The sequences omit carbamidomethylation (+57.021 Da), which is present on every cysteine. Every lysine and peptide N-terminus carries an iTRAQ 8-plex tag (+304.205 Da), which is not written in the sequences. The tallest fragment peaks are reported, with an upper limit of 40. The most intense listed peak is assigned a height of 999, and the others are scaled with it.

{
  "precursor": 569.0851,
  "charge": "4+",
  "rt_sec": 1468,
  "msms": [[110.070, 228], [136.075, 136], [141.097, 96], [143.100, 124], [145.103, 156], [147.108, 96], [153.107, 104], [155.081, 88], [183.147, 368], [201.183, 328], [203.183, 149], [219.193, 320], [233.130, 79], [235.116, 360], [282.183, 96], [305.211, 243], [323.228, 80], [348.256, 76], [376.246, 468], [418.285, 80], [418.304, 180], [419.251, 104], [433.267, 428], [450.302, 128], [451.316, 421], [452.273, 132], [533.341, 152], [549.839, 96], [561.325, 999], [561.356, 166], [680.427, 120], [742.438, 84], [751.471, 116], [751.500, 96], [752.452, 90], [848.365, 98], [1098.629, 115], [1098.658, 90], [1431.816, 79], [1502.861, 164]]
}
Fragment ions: y1 (451.316), y3 (680.427), y4 (751.471), y7 (1098.658), y7^2+ (549.839), y10 (1431.816), y11 (1502.861), b1 (376.246), b2 (433.267), b3 (561.325), a1 (348.256), a3 (533.341), int PH (235.116), int PIA (282.183), Imm-H (110.070), tag ion (305.211)
Proposed sequence: AGQPIASVFPHLATQK (prob. 0.99)
PTMs: only the fixed ones; Chemical formula: C90[13C]14H169N27[15N]2O27; Theoretical neutral mass: 2272.3153 Da; Precursor mass error: -1.8 ppm; Intensity explained: 55%; Cleavages seen: 9 of 15; Order not fixed by the main ion series: P4-I5, S7-F9, P10-L12, T14-Q15

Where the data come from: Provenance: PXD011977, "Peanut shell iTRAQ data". Sample from Arachis hypogaea. The sample: run type: fraction series; material: shell; extract: high-pH reversed-phase peptide fraction; itraq channels: mixed treatment conditions. Peptides were produced with trypsin as the protease. The instrument in this experiment was TripleTOF 5600.